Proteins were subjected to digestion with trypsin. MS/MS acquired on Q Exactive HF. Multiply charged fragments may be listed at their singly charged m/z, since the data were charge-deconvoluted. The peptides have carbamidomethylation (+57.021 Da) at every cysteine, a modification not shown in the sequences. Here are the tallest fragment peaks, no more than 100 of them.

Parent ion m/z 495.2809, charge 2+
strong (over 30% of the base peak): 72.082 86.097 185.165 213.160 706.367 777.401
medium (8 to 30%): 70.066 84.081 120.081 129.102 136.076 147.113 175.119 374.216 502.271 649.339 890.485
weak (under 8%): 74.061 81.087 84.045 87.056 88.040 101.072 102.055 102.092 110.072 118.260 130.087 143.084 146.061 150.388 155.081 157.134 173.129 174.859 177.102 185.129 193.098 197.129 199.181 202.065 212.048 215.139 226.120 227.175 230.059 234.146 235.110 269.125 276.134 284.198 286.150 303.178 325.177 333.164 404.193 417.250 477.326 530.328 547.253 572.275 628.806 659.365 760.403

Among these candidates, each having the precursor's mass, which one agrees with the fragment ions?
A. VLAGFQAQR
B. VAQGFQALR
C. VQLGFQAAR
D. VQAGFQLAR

VLAGFQAQR, choice A.

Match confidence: high
Fragment assignments: {"imm. V": 72.082, "imm. Q-NH3": 84.045, "imm. L/I": 86.097, "imm. Q": 101.072, "imm. F": 120.081, "int. LA-CO": 157.134, "y1": 175.119, "int. LA": 185.129, "a2": 185.165, "b2": 213.160, "int. FQ": 276.134, "b3": 284.198, "y2-NH3": 286.150, "y2": 303.178, "y5^2": 325.177, "y3": 374.216, "int. AGFQ": 404.193, "y4": 502.271, "y5": 649.339, "y6": 706.367, "y7": 777.401, "y8": 890.485}